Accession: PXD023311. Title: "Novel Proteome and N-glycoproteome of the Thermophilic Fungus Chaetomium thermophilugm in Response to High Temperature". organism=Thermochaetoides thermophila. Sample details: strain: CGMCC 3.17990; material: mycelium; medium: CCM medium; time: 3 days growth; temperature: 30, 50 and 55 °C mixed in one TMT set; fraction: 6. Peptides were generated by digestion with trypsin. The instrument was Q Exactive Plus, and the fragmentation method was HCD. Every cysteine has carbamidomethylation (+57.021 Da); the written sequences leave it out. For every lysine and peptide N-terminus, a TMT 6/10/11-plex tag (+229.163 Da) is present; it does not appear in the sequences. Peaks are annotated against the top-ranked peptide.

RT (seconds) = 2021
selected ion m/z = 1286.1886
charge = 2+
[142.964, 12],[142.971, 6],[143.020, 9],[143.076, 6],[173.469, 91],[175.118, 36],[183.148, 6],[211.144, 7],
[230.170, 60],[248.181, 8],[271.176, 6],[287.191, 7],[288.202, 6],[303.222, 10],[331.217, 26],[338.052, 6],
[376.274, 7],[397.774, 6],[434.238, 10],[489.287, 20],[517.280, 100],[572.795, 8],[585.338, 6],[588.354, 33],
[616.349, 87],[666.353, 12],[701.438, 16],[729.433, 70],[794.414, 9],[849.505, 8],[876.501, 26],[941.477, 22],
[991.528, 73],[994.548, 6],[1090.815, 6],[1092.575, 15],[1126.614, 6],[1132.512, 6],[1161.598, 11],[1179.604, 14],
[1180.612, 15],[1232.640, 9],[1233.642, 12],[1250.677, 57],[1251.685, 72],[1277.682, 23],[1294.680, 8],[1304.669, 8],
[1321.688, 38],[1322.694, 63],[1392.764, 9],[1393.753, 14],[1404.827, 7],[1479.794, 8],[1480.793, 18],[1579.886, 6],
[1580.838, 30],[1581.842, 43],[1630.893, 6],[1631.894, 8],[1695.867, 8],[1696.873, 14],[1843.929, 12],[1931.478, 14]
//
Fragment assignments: {"y1 +R": 175.118, "y2 +L": 288.202, "y5 +SQY": 666.353, "y6 +Q": 794.414, "y7 +F": 941.477, "y10 +PLV": 1250.677, "y12 +AA": 1392.764, "y13 +S": 1479.794, "y14 +T": 1580.838, "y15 +D": 1695.867, "b1 +T": 331.217, "b3 +GE": 517.280, "b4 +V": 616.349, "b5 +L": 729.433, "b6 +F": 876.501, "b7 +D": 991.528, "b8 +T": 1092.575, "b9 +S": 1179.604, "b11 +AA": 1321.688, "b14 +PLV": 1630.893, "y2-NH3": 271.176, "y3-NH3": 434.238, "b9-H2O": 1161.598, "b10-H2O": 1232.640, "a1": 303.222, "a3": 489.287, "a4": 588.354, "a5": 701.438, "internal-PL-CO": 183.148, "internal-PL": 211.144, "internal-PLVFQ": 585.338, "intact tag": 230.170, "b9 isotope": 1180.612, "b10-H2O isotope": 1233.642, "y10 isotope": 1251.685, "y14 isotope": 1581.842, "b14 isotope": 1631.894, "y15 isotope": 1696.873}
Call: TGEVLFDTSAAPLVFQSQYLR (confidence 99%)
Modifications: only the fixed ones
Chemical formula: C115[13C]4H184N27[15N]O35
Monoisotopic mass: 2570.3583 Da
Error: +1.7 ppm
Share of listed intensity explained: 73%
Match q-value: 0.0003